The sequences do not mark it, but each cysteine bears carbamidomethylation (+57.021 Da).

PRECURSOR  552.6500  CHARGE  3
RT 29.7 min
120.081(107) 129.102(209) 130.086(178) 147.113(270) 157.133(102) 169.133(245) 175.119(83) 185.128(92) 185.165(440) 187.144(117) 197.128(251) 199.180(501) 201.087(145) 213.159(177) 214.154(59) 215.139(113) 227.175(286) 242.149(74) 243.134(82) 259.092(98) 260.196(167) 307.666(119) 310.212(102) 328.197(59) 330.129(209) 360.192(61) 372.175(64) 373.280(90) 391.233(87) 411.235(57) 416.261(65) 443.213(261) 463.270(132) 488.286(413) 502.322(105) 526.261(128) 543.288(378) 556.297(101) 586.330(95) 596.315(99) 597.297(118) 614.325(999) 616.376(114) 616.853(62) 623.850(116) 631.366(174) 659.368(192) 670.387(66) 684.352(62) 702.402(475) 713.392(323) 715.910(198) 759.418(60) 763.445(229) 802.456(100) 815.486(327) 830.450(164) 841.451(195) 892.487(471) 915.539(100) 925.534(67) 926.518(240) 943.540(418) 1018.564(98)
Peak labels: b7 (614.33) | int. LI-CO (199.18) | y6 (702.40) | y8 (943.54) | b6 (543.29) | y7 (815.49) | b8 (713.39) | int. LI (227.18) | y1 (147.11) | int. IAEE (443.21) | y8-NH3 (926.52) | int. AEE (330.13) | y1-H2O (129.10) | b9 (841.45) | y1-NH3 (130.09) | y5 (631.37) | y2 (260.20) | int. AE (201.09) | y8-H2O++ (463.27) | b6-NH3 (526.26) | b7++ (307.67) | b7-NH3 (597.30) | y3++ (187.14) | int. EL-CO (215.14) | b3-H2O++ (120.08) | y4 (502.32) | int. IA-CO (157.13) | b7-H2O (596.32) | int. EE (259.09) | a7 (586.33) | int. IA (185.13) | y3 (373.28) | int. EL (243.13) | int. QI (242.15) | y8-H2O (925.53) | int. EEL (372.18) | int. QI-CO (214.15) | b4 (328.20) | b5-H2O (411.24)
Top candidate: KGAATNAVQIAEELIK, probability 99%
Modified residues: none | Chemical formula: C72H126N20O24 | Monoisotopic mass: 1654.9254 Da | Explained intensity: 66% | Cleavages seen: 11 of 15 | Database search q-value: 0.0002 | Protein match: Aspartate-semialdehyde dehydrogenase (asd, A3DE16) | Species: Acetivibrio thermocellus | Residues whose order the peaks leave open: K1-A4, T5-N6

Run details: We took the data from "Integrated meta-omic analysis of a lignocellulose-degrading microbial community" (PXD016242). Proteins were digested with trypsin. The peptide ions were fragmented by HCD; the mass spectrometer was Q Exactive.